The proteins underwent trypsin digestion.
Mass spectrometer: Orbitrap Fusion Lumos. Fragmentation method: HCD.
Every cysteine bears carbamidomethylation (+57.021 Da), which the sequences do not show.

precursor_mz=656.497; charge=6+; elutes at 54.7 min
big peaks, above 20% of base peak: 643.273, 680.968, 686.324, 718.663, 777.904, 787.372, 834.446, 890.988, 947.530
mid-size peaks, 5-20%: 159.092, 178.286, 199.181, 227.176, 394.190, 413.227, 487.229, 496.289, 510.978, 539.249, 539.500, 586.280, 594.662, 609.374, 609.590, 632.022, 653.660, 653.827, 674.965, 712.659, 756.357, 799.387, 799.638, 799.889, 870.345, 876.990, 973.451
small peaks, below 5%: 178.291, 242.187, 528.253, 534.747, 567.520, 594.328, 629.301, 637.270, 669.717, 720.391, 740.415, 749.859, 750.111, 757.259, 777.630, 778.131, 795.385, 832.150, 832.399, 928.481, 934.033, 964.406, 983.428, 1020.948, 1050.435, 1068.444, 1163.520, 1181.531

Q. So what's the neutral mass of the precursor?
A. It comes to 3932.938 Da, via (m/z − 1.00728) × 6.

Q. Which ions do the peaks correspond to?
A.
- y3 +HTR, 413.227
- y4 +D, 528.253
- y5 +T, 629.301
- y6 +G, 686.324
- y7 +T, 787.372
- y7++, 394.190
- y8 +W, 973.451
- y8++, 487.229
- y10++ +PT, 586.280
- y16+++, 609.590
- y17++ +T, 964.406
- y17+++, 643.273
- y18++ +L, 1020.948
- y18+++, 680.968
- y19+++ +I, 718.663
- y20+++ +L, 756.357
- y22+++ +DI, 832.399
- b4, 496.289
- b5 +L, 609.374
- b6 +M, 740.415
- b12++, 720.391
- b13++ +D, 777.904
- b14++ +I, 834.446
- b15++ +L, 890.988
- b15+++, 594.328
- b16++ +I, 947.530
- b16+++, 632.022
- b17+++ +L, 669.717
- parent-NH3^6, 653.660
- int LL-CO, 199.181
- int LL, 227.176
- imm W, 159.092
- parent-NH3^6 M+1, 653.827

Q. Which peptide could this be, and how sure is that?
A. RLPELMSLLRDDDILILTADHGCDPTWTGTDHTR [high]

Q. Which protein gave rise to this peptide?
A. Phosphopentomutase (deoB, P0A6K8), residues 328 to 361.